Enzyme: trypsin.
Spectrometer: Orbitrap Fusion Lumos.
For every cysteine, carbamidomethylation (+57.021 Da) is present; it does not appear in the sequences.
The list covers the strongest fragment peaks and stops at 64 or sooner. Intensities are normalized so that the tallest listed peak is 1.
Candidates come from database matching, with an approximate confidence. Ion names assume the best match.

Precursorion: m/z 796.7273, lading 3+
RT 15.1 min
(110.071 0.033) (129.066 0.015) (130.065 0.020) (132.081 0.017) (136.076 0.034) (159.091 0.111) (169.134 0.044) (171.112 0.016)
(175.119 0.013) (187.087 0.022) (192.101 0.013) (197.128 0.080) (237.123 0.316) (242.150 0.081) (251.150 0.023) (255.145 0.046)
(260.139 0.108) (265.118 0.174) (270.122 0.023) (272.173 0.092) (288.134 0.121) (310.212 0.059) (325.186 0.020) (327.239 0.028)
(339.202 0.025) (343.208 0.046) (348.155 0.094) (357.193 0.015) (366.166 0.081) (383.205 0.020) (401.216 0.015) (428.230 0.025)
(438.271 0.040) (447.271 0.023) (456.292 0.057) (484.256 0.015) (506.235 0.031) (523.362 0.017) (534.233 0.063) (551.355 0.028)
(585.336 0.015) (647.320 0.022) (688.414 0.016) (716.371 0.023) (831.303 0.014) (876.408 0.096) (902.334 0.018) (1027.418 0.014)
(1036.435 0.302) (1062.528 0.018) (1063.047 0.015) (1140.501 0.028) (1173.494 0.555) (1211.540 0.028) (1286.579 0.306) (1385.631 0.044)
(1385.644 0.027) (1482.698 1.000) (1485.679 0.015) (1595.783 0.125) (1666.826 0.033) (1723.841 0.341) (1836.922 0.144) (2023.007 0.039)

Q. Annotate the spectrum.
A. 175.119 y1 | 272.173 y2 | 343.208 y3 | 456.292 y4 | 585.336 y5 | 716.371 y6 | 876.408 y7 | 1036.435 y8 | 1173.494 y9 | 1286.579 y10 | 1385.644 y11 | 1482.698 y12 | 1595.783 y13 | 1666.826 y14 | 1723.841 y15 | 1836.922 y16 | 2023.007 y17 | 1062.528 y18^2 | 265.118 b2 | 366.166 b3 | 255.145 y2-NH3 | 348.155 b3-H2O | 534.233 b4-H2O | 647.320 b5-H2O | 237.123 a2 | 129.066 int(GA) | 169.134 int(PV-CO) | 171.112 int(LG) | 197.128 int(PV) | 242.150 int(LGA) | 251.150 int(LH) | 260.139 int(TW-CO) | 270.122 int(TW-H2O) | 288.134 int(TW) | 310.212 int(LPV) | 339.202 int(GALP) | 357.193 int(WLG) | 383.205 int(TWL-H2O) | 401.216 int(TWL) | 428.230 int(WLGA) | 447.271 int(PVLH) | 110.071 immonium H | 136.076 immonium Y | 159.091 immonium W

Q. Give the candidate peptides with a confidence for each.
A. TYTWLGALPVLHCCMELAPR
Match confidence: very high